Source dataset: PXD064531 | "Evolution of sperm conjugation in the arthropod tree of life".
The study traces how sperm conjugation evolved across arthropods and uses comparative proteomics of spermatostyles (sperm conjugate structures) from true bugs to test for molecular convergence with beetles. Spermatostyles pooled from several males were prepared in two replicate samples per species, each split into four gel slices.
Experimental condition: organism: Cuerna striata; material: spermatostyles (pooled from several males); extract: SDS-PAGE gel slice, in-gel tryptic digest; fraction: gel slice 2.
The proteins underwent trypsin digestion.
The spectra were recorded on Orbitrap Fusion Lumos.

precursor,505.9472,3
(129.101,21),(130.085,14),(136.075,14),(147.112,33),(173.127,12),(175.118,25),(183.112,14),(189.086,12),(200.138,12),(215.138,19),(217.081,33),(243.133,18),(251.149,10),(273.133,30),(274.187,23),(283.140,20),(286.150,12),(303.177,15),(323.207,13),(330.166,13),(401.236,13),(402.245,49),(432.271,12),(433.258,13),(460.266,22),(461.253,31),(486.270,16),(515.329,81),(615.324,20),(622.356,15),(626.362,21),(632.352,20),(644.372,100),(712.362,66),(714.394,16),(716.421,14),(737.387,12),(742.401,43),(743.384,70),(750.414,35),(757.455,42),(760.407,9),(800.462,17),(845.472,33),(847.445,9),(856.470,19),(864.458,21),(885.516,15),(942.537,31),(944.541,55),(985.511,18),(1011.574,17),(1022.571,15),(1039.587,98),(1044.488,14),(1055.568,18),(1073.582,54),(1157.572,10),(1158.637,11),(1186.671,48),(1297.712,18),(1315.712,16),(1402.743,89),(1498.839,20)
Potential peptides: {"ISELEVEKNDLVK": "99%"}
Monoisotopic mass: 1514.8192 Da
Cleavages seen: 8 of 12
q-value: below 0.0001
Protein: Uncharacterized protein (g.28730, A0A1B6GV49)
Location: 202-214
Order not shown by the fragments: E7-D10, L11-V12
Explained peaks: y1-H2O+ 129.10, y1-NH3+ 130.09, y1+ 147.11, a2+ 173.13, b2-H2O+ 183.11, b3+ 330.17, y7+ 845.47, y8+ 944.54, y9-H2O+ 1055.57, y9+ 1073.58, b10+ 1157.57, y10+ 1186.67, y11+ 1315.71, y12+ 1402.74
Looks chimeric with: QVIHPGQIEIVQR, charge 3, m/z 506.29; its peaks: y1+ 175.12, y2+ 303.18, y3+ 402.25, y4+ 515.33, b6+ 632.35, y5+ 644.37, y6+ 757.46, b7+ 760.41, y7+ 885.52, y8+ 942.54, y9+ 1039.59